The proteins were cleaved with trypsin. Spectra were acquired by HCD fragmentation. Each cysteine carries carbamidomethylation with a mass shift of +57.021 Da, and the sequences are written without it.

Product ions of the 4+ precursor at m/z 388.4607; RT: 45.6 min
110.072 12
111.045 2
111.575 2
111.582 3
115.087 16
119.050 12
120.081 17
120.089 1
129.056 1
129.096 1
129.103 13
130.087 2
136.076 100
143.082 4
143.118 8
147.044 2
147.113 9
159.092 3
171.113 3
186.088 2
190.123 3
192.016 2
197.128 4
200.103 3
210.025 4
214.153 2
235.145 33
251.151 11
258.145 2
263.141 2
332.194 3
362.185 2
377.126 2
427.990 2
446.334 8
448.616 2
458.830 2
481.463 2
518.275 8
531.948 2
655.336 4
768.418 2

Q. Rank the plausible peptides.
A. YVAAQLHLHWGQK, very high, 99%

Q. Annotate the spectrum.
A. y1 (147.11) | y3 (332.19) | y4 (518.28) | y5 (655.34) | y6 (768.42) | b2 (263.14) | y1-H2O (129.10) | y1-NH3 (130.09) | y2-NH3 (258.15) | a2 (235.15) | internal AA-CO (115.09) | internal AA (143.08) | internal VA-CO (143.12) | internal VA (171.11) | internal GQ (186.09) | internal AQ (200.10) | internal LH (251.15) | immonium H (110.07) | immonium Y (136.08) | immonium W (159.09)

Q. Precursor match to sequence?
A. Theory gives m/z 388.4611; the error is then -1.1 ppm.

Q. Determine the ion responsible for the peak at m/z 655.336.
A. The peak at m/z 655.336 belongs to y5, i.e. the last 5 residues (HWGQK), charge 1+.